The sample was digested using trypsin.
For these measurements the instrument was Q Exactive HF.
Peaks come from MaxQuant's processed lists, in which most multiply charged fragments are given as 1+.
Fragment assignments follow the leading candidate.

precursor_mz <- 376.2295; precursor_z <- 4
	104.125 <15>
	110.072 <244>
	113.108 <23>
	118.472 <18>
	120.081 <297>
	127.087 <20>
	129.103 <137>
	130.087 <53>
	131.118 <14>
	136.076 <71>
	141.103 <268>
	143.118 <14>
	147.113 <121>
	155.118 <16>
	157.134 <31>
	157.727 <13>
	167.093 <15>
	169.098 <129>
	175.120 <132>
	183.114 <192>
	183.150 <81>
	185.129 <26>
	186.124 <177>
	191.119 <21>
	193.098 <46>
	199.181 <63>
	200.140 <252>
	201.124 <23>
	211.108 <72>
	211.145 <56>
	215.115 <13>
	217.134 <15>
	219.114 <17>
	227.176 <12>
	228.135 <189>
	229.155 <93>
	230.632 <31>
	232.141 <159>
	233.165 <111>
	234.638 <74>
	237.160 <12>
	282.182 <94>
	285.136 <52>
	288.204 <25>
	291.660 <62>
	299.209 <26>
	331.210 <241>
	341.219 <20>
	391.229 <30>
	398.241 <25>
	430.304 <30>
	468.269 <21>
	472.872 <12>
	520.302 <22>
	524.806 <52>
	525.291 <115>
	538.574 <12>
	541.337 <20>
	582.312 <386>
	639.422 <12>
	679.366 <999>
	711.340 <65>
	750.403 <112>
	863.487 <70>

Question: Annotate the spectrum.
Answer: 175.120 [y1+]; 232.141 [y2+]; 331.210 [y3+]; 468.269 [y4+]; 234.638 [y4++]; 525.291 [y5+]; 582.312 [y6+]; 291.660 [y6++]; 679.366 [y7+]; 750.403 [y8+]; 863.487 [y9+]; 524.806 [y10++]; 228.135 [b2+]; 341.219 [b3+]; 639.422 [b5+]; 215.115 [y2-NH3+]; 211.108 [b2-NH3+]; 200.140 [a2+]; 141.103 [int. AP-CO]; 157.134 [int. LA-CO]; 169.098 [int. AP]; 185.129 [int. LA]; 199.181 [int. IL-CO]; 227.176 [int. IL]; 282.182 [int. LAP]; 299.209 [int. LK(cam)]; 110.072 [imm H]

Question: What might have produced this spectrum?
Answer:
1. LNILK(cam)LAPGGHVGR: 0.90

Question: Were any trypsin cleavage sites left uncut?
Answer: Zero missed sites.

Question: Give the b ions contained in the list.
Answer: b2, b3 and b5.

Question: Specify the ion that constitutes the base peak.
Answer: m/z 679.366: y7+, the last 7 residues (PGGHVGR), charge 1+.

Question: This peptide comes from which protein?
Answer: Large ribosomal subunit protein uL4 (Rpl4, Q9D8E6), residues 235 to 248.